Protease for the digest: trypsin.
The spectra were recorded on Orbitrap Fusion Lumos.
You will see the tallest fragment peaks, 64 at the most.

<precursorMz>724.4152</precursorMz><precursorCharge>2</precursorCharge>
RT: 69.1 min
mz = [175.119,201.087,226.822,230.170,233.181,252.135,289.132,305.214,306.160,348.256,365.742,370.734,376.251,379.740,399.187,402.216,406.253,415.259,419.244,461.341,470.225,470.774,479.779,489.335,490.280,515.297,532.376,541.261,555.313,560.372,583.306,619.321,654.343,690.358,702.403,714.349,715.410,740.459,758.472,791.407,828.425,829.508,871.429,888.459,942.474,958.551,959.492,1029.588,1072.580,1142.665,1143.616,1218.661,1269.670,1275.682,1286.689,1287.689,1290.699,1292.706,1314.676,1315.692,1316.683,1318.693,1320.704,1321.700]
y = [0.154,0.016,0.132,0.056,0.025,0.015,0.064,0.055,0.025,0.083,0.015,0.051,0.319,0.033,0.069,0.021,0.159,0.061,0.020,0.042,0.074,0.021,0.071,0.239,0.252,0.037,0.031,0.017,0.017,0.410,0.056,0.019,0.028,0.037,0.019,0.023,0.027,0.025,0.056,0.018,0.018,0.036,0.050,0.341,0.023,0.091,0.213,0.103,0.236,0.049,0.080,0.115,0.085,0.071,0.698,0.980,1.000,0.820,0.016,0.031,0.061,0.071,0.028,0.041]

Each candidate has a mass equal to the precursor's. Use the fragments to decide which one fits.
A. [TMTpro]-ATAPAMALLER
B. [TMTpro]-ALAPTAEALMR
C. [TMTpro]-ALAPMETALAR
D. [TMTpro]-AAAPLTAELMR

B = [TMTpro]-ALAPTAEALMR. Ion matches (b and y): 3 for A, 18 for B, 8 for C and 9 for D.

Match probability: 99%
Assignments: b3 (560.372), y8 (888.459), b1 (376.251), y4 (490.280), b2 (489.335), y10 (1072.580), y9 (959.492), y1 (175.119), b8 (1029.588), b7 (958.551), a1 (348.256), internal PTAEA (470.225), internal PTAE (399.187), y2-NH3 (289.132), b5 (758.472), internal PTAEAL (583.306), cleaved tag (305.214), y8-NH3 (871.429), b9 (1142.665), a2 (461.341), y6 (690.358), b6 (829.508), a3 (532.376), p-H2O 2+ (715.410), y2 (306.160), b5-H2O (740.459), y9-NH3 (942.474), y3-NH3 (402.216), y3 (419.244), y5 (619.321), y7 (791.407)